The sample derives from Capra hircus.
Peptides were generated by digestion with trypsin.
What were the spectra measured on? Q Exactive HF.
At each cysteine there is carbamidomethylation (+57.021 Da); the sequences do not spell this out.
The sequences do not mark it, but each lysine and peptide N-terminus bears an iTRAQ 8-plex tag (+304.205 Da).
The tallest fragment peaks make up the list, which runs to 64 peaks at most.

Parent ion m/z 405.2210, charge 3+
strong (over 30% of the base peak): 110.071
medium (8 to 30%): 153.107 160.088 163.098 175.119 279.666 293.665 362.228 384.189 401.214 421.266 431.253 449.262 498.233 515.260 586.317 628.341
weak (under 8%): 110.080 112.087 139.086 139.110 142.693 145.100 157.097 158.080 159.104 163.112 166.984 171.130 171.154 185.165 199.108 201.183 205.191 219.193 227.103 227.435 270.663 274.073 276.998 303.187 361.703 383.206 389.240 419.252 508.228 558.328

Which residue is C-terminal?
Arginine (R)

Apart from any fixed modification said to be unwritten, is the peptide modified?
No, nothing to report.

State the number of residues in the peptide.
The peptide has 8 residues.

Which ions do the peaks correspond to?
y1 +R	175.119
y3 +PE	401.214
y4 +N	515.260
y5 +L	628.341
y6 2+ +H	383.206
b1 +G	362.228
b2 +S	449.262
b3 +H	586.317
b3 2+	293.665
y3-NH3	384.189
y4-NH3	498.233
b2-H2O	431.253
a2	421.266
a3	558.328
int. PE-CO	199.108
int. PE	227.103
immonium H	110.071
immonium R-NH3	112.087

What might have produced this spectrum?
  GSHLNPER 98%

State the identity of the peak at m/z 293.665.
The m/z 293.665 peak is b3 2+, meaning the first 3 residues (GSH), charge 2+.

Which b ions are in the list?
b1, b2 and b3.

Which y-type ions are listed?
y1, y3, y4, y5 and y6.